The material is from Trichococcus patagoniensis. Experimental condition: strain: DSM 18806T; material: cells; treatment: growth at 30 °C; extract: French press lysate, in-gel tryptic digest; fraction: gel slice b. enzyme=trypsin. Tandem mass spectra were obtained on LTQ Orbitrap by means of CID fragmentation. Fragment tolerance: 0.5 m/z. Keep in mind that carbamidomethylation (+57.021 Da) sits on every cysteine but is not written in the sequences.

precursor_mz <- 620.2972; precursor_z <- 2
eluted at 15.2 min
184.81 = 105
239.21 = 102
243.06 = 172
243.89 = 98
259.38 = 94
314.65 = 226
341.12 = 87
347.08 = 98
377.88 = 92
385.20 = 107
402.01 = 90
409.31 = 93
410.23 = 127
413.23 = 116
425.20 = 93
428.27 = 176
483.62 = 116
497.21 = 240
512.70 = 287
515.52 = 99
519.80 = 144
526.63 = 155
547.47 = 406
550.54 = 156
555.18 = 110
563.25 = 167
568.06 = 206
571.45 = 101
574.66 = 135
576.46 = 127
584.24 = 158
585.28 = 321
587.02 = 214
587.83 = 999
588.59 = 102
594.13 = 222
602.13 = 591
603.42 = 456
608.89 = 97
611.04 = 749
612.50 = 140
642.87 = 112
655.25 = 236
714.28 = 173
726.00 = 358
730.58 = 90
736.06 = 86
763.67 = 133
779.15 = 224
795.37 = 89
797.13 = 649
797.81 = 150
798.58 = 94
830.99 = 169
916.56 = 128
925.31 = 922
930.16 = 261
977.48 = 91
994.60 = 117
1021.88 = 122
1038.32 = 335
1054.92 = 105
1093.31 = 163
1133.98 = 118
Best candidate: SNIQAAETDYK
Confidence in the match: almost certain
Alternative assignments: n/a
PTMs: none
Error: +1.6 ppm
Cleavages seen: 8 of 10
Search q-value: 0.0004
Protein: Glutamate synthase (NADH) small subunit (C8U37_10540, A0A2T5IMU9)
Position in protein: 439-449
Measured neutral mass: 1238.580 Da
Residues the ladder does not order: S1-N2, T8-D9
Marked peaks: y5 655.25; y6 +A 726.00; y7 +A 797.13; y8 +Q 925.31; y9 +I 1038.32; y9^2 519.80; b6 585.28; b7 +E 714.28; b9 +TD 930.16; b10 +Y 1093.31; b2-17 184.81; y3 or b4-18 425.20; precursor-18^2 611.04